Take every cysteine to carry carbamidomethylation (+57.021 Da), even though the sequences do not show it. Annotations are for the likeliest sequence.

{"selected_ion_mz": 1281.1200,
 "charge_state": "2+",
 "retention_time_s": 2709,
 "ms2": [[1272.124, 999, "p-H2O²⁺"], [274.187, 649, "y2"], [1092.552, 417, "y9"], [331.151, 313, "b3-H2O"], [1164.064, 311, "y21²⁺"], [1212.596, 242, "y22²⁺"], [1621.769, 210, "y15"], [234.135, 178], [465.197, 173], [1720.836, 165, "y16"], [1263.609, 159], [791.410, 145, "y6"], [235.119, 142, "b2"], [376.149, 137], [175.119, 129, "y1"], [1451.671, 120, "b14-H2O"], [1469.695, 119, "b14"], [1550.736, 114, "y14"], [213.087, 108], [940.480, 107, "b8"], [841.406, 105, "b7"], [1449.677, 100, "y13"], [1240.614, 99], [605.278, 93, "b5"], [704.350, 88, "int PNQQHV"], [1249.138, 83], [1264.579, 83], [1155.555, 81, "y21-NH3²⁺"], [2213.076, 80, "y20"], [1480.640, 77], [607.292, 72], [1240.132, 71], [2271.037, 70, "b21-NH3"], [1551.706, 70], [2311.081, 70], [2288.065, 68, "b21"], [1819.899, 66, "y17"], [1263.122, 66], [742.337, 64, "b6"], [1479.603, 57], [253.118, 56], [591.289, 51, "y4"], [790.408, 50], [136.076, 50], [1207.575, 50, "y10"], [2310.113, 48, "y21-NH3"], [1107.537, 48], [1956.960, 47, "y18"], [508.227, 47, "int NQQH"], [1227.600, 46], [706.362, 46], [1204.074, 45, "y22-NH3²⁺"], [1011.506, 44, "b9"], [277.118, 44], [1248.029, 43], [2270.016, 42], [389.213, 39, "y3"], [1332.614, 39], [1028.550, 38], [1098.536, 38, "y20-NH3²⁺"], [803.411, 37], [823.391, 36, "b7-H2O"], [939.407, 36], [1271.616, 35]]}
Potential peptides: {"HPNQQHVVATGGQDGMLSIW[Oxidation]DVR": "55%", "HPNQQHVVATGGQDGM[Oxidation]LSIWDVR": "45%"}
The peaks do not settle the modification site.
Species: Homo sapiens

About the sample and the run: The biological material was derived from Homo sapiens. Digestion enzyme: trypsin. Precursors were fragmented using HCD.